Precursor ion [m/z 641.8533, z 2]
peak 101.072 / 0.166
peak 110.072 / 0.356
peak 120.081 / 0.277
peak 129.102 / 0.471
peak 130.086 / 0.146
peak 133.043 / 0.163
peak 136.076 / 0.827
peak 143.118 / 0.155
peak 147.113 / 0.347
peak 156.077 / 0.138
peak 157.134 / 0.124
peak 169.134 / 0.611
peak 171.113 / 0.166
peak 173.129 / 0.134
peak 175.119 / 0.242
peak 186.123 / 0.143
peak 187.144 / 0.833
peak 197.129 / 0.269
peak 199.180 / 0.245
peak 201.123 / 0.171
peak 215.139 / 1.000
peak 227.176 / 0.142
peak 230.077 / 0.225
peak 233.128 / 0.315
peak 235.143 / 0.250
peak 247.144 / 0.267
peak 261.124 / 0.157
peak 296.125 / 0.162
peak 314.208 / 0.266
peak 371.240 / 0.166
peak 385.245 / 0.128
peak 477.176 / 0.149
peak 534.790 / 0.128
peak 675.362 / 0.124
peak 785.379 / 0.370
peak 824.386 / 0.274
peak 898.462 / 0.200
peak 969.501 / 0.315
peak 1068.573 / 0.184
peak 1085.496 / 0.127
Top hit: TLVAIGTHDLDK [strong, 90%]
Modifications: none; Chemical formula: C56H95N15O19; Bonds covered: 5 of 11; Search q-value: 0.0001; Taxon: Giardia intestinalis; Observed mass: 1281.692 Da; Residues the ladder does not order: T1-L2, G6-D11
Assigned peaks: 110.072 (immonium H), 129.102 (y1-H2O), 130.086 (y1-NH3), 143.118 (int. VA-CO), 147.113 (y1), 171.113 (int. VA), 187.144 (a2), 197.129 (b2-H2O), 215.139 (b2), 314.208 (b3), 385.245 (b4), 534.790 (y10++), 785.379 (y7), 898.462 (y8), 969.501 (y9), 1068.573 (y10)

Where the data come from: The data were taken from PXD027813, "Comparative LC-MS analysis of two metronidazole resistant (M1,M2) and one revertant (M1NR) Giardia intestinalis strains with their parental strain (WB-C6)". Material from Giardia lamblia ATCC 50803 was analysed. Conditions of this sample: material: trophozoite cells; medium: TYI-S-33; strain: WB-C6; genotype: parental, metronidazole sensitive. enzyme=trypsin. Instrument: Q Exactive Plus, HCD.